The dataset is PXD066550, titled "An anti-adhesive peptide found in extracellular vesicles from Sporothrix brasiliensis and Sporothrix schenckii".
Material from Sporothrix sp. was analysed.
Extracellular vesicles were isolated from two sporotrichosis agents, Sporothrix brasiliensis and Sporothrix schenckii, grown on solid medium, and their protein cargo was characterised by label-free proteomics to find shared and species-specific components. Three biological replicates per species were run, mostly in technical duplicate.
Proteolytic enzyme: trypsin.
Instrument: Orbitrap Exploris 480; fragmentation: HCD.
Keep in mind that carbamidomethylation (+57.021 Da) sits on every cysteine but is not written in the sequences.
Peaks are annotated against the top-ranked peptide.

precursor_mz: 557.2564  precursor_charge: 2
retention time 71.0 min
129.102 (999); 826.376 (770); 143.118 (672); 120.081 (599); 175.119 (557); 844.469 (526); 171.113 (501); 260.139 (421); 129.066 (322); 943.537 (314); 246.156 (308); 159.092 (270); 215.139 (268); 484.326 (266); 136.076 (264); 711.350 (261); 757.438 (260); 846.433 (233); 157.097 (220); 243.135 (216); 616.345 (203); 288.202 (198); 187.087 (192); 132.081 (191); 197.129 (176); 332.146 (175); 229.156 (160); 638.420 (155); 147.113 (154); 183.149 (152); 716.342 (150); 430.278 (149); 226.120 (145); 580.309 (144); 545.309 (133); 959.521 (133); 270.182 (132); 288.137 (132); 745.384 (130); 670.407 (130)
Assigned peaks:
136.076	immonium Y
159.092	immonium W
175.119	y1
260.139	a2
288.137	b2
288.202	y2
580.309	y4
711.350	y5
826.376	y6
Proposed peptides:
1. TWDMYELR (98%)
Modified residues: none; Molecular formula: C50H72N12O15S; Theoretical neutral mass: 1112.4961 Da; Precursor mass error: +1.9 ppm; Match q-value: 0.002
Likely co-fragmented peptide: AVVSSWPVLR (2+), giving b2 171.113, b3 270.182, y4 484.326, y5 670.407, y6 757.438, y7 844.469, y8 943.537